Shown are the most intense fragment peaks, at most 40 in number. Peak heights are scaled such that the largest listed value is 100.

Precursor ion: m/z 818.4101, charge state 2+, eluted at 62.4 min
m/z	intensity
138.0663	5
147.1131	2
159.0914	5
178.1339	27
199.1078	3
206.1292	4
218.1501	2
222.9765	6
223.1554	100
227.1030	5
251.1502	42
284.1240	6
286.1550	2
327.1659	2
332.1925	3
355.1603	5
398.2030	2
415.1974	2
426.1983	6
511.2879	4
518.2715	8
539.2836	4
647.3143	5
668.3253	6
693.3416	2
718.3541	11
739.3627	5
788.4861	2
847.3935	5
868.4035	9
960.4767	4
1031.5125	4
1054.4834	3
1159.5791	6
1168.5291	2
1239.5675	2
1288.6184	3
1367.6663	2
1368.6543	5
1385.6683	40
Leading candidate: HIPEGAALEAEWNAK [confident, 99%]
Modifications: none
Theoretical neutral mass: 1634.8053 Da
Share of listed intensity explained: 77%
Cleavages seen: 12 of 14
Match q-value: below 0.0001
Protein match: transketolase (KK1_021159, A0A151UC86)
Protein's organism: Cajanus cajan
Neutral mass: 1634.806 Da
Order taken from the database: H1-I2, G5-A6
Fragment annotation:
mz,ion
147.1131,y1 +K
218.1501,y2 +A
332.1925,y3 +N
518.2715,y4 +W
647.3143,y5 +E
718.3541,y6 +A
847.3935,y7 +E
960.4767,y8 +L
1031.5125,y9 +A
1159.5791,y11 +GA
1288.6184,y12 +E
1385.6683,y13 +P
693.3416,y13^2
251.1502,b2 +HI
415.1974,y7-18^2
1367.6663,y13-18
1368.6543,y13-17
223.1554,a2
199.1078,internal PE-28
227.1030,internal PE
284.1240,internal PEG
355.1603,internal PEGA
426.1983,internal PEGAA
539.2836,internal PEGAAL
159.0914,W immonium

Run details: Species sampled: Cajanus cajan. Conditions of this sample: material: leaf. Protease used: trypsin. Tandem mass spectra were obtained on Q Exactive HF.